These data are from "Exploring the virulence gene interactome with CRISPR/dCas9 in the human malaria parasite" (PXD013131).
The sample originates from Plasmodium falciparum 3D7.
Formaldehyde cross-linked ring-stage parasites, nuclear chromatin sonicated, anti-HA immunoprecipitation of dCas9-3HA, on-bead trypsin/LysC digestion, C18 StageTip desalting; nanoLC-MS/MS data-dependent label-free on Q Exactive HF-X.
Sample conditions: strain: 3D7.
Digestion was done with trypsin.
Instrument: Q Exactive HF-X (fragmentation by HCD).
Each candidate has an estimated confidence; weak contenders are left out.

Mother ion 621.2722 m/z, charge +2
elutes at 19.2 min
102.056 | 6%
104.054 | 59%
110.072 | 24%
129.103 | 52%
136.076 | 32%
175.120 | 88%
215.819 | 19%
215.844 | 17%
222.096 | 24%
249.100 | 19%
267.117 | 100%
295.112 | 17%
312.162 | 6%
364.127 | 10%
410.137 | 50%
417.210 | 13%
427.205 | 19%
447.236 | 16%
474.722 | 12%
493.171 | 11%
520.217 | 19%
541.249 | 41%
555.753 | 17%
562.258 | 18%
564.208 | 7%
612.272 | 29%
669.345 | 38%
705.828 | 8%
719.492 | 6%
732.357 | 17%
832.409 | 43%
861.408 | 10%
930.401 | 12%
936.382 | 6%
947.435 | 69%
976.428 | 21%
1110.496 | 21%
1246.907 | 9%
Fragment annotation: 267.12 [a2] | 175.12 [y1] | 947.44 [y7] | 104.05 [imm(M)] | 410.14 [b3] | 832.41 [y6] | 541.25 [y4] | 669.35 [y5] | 136.08 [imm(Y)] | 612.27 [precursor-18^2+] | 110.07 [imm(H)] | 1110.50 [y8] | 427.21 [y3] | 555.75 [y8^2+] | 295.11 [b2] | 930.40 [y7-17]
Likeliest peptide: MYDYKNHDR [firm]
Precursor mass error: +0.3 ppm
Matched intensity: 67%
Cleavages seen: 7 of 8
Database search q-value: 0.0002
Precursor neutral mass: 1240.530 Da
Order taken from the database: H7-D8